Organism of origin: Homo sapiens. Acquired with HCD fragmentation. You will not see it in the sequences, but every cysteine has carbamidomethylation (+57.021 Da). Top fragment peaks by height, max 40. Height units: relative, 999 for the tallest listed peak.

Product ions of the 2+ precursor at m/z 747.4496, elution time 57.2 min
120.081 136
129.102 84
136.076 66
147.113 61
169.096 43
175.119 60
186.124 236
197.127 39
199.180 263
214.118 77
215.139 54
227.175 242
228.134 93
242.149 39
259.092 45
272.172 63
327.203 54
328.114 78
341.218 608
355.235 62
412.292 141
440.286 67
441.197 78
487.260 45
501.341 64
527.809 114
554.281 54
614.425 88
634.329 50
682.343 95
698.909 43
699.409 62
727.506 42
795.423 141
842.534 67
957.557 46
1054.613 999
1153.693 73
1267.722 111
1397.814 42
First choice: LLNVPDDILQLLK
Confidence: 99%
PTMs: none
Elemental formula: C69H120N16O20
Theoretical neutral mass: 1492.8865 Da
Precursor error: -1.2 ppm
Bonds covered: 9 of 12
Protein match: Dipeptidase 3 (DPEP3, Q9H4B8)
Organism: Homo sapiens
Precursor neutral mass: 1492.885 Da
Order taken from the database: Q10-L12
What each peak is:
129.102 → y1-H2O
147.113 → y1
186.124 → internal NV-CO
197.127 → internal VP
199.180 → a2
214.118 → internal NV
227.175 → b2
228.134 → internal LN
242.149 → internal LQ
327.203 → internal LNV
328.114 → internal PDD
341.218 → b3
355.235 → internal ILQ
412.292 → a4
440.286 → b4
441.197 → internal PDDI
501.341 → y4
527.809 → y9++
554.281 → internal PDDIL
614.425 → y5
682.343 → internal PDDILQ
727.506 → y6
842.534 → y7
957.557 → y8
1054.613 → y9
1267.722 → y11